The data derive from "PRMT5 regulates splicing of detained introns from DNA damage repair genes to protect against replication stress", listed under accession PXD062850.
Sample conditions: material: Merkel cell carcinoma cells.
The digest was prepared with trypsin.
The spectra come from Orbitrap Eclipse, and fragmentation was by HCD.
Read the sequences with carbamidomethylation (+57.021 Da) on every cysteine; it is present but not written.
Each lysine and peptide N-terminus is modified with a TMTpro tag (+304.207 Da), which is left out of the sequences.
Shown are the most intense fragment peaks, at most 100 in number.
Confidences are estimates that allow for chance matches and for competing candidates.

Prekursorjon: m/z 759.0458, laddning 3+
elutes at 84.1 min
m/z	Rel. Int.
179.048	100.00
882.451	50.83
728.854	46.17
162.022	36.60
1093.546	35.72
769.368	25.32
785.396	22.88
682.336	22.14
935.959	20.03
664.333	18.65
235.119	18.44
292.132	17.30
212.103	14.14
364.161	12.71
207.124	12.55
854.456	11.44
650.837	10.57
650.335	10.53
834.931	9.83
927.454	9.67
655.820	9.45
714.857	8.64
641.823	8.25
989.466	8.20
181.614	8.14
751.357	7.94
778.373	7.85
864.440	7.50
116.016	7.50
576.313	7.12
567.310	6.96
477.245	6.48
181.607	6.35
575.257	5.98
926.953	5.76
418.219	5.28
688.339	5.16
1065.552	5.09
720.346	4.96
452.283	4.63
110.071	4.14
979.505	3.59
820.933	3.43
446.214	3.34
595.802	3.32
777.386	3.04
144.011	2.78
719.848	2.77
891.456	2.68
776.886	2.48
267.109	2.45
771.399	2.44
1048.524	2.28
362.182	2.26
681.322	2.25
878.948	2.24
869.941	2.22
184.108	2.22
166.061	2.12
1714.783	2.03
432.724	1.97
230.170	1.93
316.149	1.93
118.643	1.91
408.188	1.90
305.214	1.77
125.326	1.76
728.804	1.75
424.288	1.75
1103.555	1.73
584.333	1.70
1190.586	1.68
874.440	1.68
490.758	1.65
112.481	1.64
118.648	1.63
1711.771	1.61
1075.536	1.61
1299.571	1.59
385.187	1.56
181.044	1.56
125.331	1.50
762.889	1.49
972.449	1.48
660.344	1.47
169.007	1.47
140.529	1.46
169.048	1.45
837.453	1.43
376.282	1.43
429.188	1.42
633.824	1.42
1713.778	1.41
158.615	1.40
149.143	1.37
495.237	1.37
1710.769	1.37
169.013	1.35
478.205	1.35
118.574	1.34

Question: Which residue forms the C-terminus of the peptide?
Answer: The residue is cysteine (C).

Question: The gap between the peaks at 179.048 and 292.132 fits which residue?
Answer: The separation is 113.084, consistent with leucine or isoleucine (L/I) at residue mass 113.084.

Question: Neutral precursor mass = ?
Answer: Applying (m/z − 1.00728) × 3 yields 2274.116 Da.

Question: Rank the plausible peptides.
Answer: FDDSLPNPHELVSDLLC
ID confidence: high
Also possible: nothing close

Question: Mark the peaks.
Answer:
* 179.048 = y1+
* 882.451 = b5+
* 728.854 = b10++
* 1093.546 = b7+
* 769.368 = b4+
* 785.396 = b11++
* 682.336 = b3+
* 935.959 = b14++
* 664.333 = b9++
* 235.119 = int PH
* 292.132 = y2+
* 212.103 = int PN
* 364.161 = int PHE
* 207.124 = int PH-CO
* 854.456 = a5+
* 834.931 = b12++
* 927.454 = b14-NH3++
* 655.820 = b9-NH3++
* 751.357 = b4-H2O+
* 864.440 = b5-H2O+
* 576.313 = int PHELV
* 567.310 = b2+
* 477.245 = int PHEL
* 575.257 = int PNPHE
* 926.953 = b14-H2O++
* 688.339 = y6-H2O+
* 1065.552 = a7+
* 720.346 = b10-NH3++
* 452.283 = b1+
* 110.071 = immonium H
* 979.505 = b6+
* 446.214 = int PNPH
* 777.386 = b11-NH3++ 13C
* 719.848 = b10-H2O++
* 776.886 = b11-NH3++
* 267.109 = int HE
* 869.941 = b13-NH3++
* 184.108 = int PN-CO
* 316.149 = int DSL
* 305.214 = tag ion
* 424.288 = a1+
* 1075.536 = b7-H2O+
* 478.205 = int NPHE

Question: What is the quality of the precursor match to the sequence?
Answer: The deviation from the calculated m/z of 759.0460 is -0.3 ppm.

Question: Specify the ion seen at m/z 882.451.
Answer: m/z 882.451 is identified as b5+, representing the first 5 residues (FDDSL), charge 1+.

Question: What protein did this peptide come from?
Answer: Serine/threonine-protein kinase 17B (STK17B, O94768), residues 356 to 372.